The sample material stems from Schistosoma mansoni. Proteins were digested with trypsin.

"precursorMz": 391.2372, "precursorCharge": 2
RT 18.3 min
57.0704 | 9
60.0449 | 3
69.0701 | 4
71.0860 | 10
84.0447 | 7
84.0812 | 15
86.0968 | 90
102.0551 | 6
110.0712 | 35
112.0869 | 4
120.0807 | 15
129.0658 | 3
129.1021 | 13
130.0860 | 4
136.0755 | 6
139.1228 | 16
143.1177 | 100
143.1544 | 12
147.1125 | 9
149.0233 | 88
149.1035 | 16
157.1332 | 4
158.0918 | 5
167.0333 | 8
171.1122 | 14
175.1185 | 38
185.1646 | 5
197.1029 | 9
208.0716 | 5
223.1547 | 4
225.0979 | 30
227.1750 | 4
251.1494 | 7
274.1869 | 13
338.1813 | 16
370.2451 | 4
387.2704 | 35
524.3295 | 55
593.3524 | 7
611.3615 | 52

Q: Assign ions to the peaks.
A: 175.12 -> y1, 274.19 -> y2, 387.27 -> y3, 524.33 -> y4, 611.36 -> y5, 171.11 -> b2, 158.09 -> y1-NH3, 370.25 -> y3-NH3, 593.35 -> y5-H2O, 143.12 -> a2, 197.10 -> int(SH-CO), 223.15 -> int(HL-CO), 225.10 -> int(SH), 251.15 -> int(HL), 338.18 -> int(ISH), 60.04 -> S immonium, 86.10 -> L/I immonium, 110.07 -> H immonium, 112.09 -> R-NH3 immonium

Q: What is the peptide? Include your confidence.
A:
1) GISHLVR 0.99